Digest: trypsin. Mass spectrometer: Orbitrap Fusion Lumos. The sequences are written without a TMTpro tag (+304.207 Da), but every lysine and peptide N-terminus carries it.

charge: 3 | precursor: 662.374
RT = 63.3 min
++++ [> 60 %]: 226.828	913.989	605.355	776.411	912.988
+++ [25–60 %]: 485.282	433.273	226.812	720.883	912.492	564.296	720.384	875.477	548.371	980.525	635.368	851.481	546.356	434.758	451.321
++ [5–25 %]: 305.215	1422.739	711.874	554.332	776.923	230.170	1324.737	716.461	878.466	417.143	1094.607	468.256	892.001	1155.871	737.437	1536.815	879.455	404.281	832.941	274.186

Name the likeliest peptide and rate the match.
  QIN[Deamidated]DVIENIRPNVR: 95%

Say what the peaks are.
274.186 [y2], 485.282 [y4], 434.758 [y7++], 605.355 [y10++], 1324.737 [y11], 720.384 [y12++], 776.923 [y13++], 433.273 [b1], 546.356 [b2], 776.411 [b4], 875.477 [b5], 468.256 [y4-NH3], 737.437 [y6-NH3], 851.481 [y7-NH3], 980.525 [y8-NH3], 1422.739 [y12-NH3], 711.874 [y12-NH3++], 305.215 [cleaved tag], 720.883 [y12++ M+1]